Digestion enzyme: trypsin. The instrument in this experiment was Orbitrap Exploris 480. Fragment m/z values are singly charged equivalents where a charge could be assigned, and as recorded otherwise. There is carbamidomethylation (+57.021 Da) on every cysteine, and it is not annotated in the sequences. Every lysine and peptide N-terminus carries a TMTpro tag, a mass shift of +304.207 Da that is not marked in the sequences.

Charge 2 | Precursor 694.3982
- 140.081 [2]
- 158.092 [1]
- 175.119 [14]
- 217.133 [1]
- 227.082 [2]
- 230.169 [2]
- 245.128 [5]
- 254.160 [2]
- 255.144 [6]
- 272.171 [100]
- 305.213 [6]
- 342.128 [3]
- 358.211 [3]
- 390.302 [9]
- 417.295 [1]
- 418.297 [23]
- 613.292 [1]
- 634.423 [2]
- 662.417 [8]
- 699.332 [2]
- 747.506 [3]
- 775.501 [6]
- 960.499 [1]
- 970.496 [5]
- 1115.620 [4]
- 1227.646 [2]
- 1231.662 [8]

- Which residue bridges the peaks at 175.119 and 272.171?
  The interval measures 97.052 and matches proline (P), residue mass 97.053.

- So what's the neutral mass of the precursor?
  The value is 1386.782 Da, the product of (m/z − 1.00728) and 2.

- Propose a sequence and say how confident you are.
  LPFIPEDPR - 0.99

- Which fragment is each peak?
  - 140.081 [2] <unassigned>
- 158.092 [1] <y1-NH3+>
- 175.119 [14] <y1+>
- 217.133 [1] <PF-CO internal>
- 227.082 [2] <unassigned>
- 230.169 [2] <unassigned>
- 245.128 [5] <PF internal>
- 254.160 [2] <y2-H2O+>
- 255.144 [6] <y2-NH3+>
- 272.171 [100] <y2+>
- 305.213 [6] <intact tag>
- 342.128 [3] <PED internal>
- 358.211 [3] <PFI internal>
- 390.302 [9] <a1+>
- 417.295 [1] <unassigned>
- 418.297 [23] <b1+>
- 613.292 [1] <y5+>
- 634.423 [2] <a3+>
- 662.417 [8] <b3+>
- 699.332 [2] <PFIPED internal>
- 747.506 [3] <a4+>
- 775.501 [6] <b4+>
- 960.499 [1] <unassigned>
- 970.496 [5] <y8+>
- 1115.620 [4] <unassigned>
- 1227.646 [2] <unassigned>
- 1231.662 [8] <unassigned>

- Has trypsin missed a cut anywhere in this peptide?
  None present.

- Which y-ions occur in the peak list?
  y1, y2, y5 and y8.

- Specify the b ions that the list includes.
  b1, b3 and b4.

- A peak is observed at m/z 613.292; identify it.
  The ion y5+ accounts for m/z 613.292: the last 5 residues (PEDPR), charge 1+.